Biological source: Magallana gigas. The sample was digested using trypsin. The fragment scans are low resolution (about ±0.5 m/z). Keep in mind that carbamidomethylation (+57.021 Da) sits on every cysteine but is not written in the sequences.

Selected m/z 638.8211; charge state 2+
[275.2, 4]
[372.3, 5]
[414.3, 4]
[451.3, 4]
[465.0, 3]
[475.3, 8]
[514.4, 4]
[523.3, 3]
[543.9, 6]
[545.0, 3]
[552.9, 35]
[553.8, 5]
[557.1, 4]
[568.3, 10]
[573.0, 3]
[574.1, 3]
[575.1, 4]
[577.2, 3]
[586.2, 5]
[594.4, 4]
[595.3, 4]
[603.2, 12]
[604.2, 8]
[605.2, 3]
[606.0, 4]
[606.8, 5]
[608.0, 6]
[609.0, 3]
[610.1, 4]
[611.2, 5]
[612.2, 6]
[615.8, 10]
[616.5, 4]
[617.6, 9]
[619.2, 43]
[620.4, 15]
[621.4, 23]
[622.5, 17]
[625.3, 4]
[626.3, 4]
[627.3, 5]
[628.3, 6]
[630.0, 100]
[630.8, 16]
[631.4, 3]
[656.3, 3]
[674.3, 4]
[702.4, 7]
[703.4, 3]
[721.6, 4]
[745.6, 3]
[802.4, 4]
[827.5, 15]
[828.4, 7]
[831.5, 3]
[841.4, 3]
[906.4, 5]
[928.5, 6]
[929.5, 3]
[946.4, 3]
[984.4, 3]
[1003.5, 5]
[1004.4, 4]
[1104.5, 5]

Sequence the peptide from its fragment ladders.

Neutral precursor mass: 1275.628 Da, from m/z 638.8211 at charge 2+.

y series, read from the C-terminus, starting from water plus a proton (19.018):
y2 275.2: +256.2 = tentatively K/Q + K/Q
y4 475.3: +200.1 = perhaps A + E, or L/I + S, or T + V (order unknown)
y5 603.2: +127.9 = K/Q
y6 702.4: +99.2 = V
y7 831.5: +129.1 = E
y8 946.4: +114.9 = D
y9 1003.5: +57.1 = G
y10 1104.5: +101.0 = T
Gap between the last y ion and the whole peptide (MH+): 172.1 = perhaps A + T, or D + G (order unknown)

Here is the b series, read from the N-terminus and starting from a proton (1.007):
b? 575.1: +574.1 = a gap that this step does not resolve
b? 674.3: +99.2 = V
b? 802.4: +128.1 = K/Q

What the steps support is {172.1}TGDEV(K/Q){200.1}{256.2}; they leave the rest open.

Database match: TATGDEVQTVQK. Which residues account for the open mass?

172.1 Da is TA, whose residues add up to 172.085.
200.1 Da is TV, whose residues add up to 200.116.
256.2 Da is QK, whose residues add up to 256.154.
Whole peptide: calculated 1275.631 Da, measured 1275.628.

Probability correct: 0.99
What each peak is:
275.2  y2
475.3  y4
552.9  y10++
557.1  b6-H2O
575.1  b6
603.2  y5
630.0  parent-H2O++
656.3  b7-H2O
674.3  b7
702.4  y6
703.4  y6 iso1
802.4  b8
831.5  y7
928.5  y8-H2O
946.4  y8
984.4  b10-H2O
1003.5  y9
1004.4  y9 iso1
1104.5  y10